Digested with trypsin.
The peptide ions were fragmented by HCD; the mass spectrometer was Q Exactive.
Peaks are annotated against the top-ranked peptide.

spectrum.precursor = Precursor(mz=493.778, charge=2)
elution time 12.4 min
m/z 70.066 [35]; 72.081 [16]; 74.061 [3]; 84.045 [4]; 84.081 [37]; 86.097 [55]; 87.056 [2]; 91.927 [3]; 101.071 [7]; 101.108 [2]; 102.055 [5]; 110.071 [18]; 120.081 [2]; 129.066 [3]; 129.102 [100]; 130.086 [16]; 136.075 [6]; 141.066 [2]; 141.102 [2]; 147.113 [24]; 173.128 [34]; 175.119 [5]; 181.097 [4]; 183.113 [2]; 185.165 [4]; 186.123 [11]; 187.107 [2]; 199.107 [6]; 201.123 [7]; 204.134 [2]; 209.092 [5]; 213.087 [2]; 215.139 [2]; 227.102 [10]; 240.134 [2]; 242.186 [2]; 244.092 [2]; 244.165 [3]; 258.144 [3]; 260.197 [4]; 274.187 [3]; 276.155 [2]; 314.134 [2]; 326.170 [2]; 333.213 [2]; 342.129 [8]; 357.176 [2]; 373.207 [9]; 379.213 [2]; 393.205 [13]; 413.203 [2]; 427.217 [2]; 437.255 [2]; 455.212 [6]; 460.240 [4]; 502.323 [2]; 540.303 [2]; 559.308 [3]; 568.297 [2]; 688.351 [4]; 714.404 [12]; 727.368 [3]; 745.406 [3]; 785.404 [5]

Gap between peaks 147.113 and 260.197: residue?
The gap equals 113.084 and corresponds to leucine or isoleucine (L/I), which has a residue mass of 113.084.

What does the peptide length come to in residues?
9 residues in total.

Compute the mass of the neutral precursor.
It comes to 985.541 Da, via (m/z − 1.00728) × 2.

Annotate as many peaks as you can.
70.066 imm. P; 84.045 imm. E-H2O; 84.081 imm. K-NH3; 86.097 imm. L/I; 101.108 imm. K; 102.055 imm. E; 129.102 y1-H2O; 130.086 y1-NH3; 147.113 y1; 242.186 y2-H2O; 260.197 y2; 342.129 internal PDE; 455.212 internal PDEL; 502.323 y4; 568.297 internal PDELL; 714.404 y6; 727.368 b7

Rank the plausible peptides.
{"SGKPDELLK": "99%"}

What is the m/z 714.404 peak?
m/z 714.404 represents y6, namely the last 6 residues (PDELLK), charge 1+.

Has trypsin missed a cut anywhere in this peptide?
None present.